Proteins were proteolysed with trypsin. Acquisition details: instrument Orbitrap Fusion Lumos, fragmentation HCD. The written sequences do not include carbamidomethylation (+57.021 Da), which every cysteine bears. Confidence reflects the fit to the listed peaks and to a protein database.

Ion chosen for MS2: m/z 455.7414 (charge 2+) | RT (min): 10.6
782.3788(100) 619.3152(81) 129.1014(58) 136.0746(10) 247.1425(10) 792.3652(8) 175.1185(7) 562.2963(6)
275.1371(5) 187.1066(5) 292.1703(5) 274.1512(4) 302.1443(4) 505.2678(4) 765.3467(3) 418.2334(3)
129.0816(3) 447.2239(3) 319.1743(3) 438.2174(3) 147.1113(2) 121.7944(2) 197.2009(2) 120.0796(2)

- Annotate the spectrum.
  y1 175.1185; y3 319.1743; y4 418.2334; y5 505.2678; y6 562.2963; y7 619.3152; y8 782.3788; b2 292.1703; y3-NH3 302.1443; y8-NH3 765.3467; b2-H2O 274.1512; b2-NH3 275.1371; prec-NH3++ 447.2239; internal-SV 187.1066; imm(Y) 136.0746

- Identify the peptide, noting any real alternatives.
  KYGGSVGSR
Probability correct: 0.99
Also possible: none close

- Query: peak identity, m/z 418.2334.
  m/z 418.2334: y4, the last 4 residues (VGSR), charge 1+.